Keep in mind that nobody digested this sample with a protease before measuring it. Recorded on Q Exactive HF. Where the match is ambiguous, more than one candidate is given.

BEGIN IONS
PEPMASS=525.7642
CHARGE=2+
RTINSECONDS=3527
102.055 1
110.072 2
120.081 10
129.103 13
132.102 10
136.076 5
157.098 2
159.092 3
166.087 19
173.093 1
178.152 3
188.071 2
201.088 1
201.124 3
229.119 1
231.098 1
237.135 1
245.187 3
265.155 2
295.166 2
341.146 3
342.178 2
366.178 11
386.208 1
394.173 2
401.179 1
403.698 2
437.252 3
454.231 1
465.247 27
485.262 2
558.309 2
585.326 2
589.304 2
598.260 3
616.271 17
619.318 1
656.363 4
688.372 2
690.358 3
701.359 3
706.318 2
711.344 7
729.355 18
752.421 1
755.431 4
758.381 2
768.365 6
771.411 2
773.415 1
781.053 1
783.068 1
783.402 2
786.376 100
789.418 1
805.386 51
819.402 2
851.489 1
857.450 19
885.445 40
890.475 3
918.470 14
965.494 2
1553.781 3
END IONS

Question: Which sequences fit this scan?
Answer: REDGGTLGVF
Est. probability: 99%

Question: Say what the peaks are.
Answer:
166.087 y1
265.155 y2
401.179 b3
616.271 b6
729.355 b7
786.376 b8
885.445 b9
598.260 b6-H2O
711.344 b7-H2O
768.365 b8-H2O
701.359 a7
758.381 a8
857.450 a9
129.103 int(GV-CO)
157.098 int(GV)
102.055 immonium E
120.081 immonium F

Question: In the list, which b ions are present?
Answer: b3, b6, b7, b8 and b9.

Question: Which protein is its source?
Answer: Kinesin-like protein KIF1A (KIF1A, Q12756), residues 477 to 486 (not unique: other genes encoding it, 1).

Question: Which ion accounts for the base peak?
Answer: Ion: b8. m/z: 786.376. Corresponds to the first 8 residues (REDGGTLG), charge 1+.

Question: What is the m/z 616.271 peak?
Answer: You are looking at b6 at m/z 616.271, which corresponds to the first 6 residues (REDGGT), charge 1+.